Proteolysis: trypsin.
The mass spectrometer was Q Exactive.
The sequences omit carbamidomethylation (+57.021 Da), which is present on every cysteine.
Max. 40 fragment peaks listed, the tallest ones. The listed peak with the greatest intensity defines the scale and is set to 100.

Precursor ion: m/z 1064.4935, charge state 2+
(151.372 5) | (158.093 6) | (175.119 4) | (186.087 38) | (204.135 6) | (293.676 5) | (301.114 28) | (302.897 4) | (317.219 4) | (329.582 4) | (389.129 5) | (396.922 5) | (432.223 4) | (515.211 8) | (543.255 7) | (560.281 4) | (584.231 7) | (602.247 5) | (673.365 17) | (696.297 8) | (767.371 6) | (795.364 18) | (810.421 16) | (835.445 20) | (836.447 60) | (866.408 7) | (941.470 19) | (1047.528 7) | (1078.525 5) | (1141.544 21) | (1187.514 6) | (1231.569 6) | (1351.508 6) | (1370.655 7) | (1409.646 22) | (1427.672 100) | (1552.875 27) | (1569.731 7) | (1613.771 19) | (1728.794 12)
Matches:
* NADVDSVGTQAEMHLQNNGK, probability 0.99
Mods: none
Elemental formula: C85H138N28O34S
Calculated monoisotopic mass: 2126.9651 Da
Matched intensity: 62%
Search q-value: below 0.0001
Measured neutral mass: 2126.972 Da
Order not shown by the fragments: N1-A2, T9-Q10, A11-E12, G19-K20
Peak assignments: a2 at 158.093, b2 at 186.087, y2 at 204.135, b3 at 301.114, y4 at 432.223, b5 at 515.211, y5-NH3 at 543.255, y5 at 560.281, b6-H2O at 584.231, b6 at 602.247, y6 at 673.365, y7 at 810.421, y8 at 941.470, y10 at 1141.544, b12 at 1187.514, y12 at 1370.655, y13-H2O at 1409.646, y13 at 1427.672, y15 at 1613.771, y16 at 1728.794
Looks chimeric with: GSDEVAHVASVSANNDEEIGK, 2+, precursor 1064.50. Ions: y3 at 317.219, b4 at 389.129, b7 at 696.297, b8 at 795.364, b9 at 866.408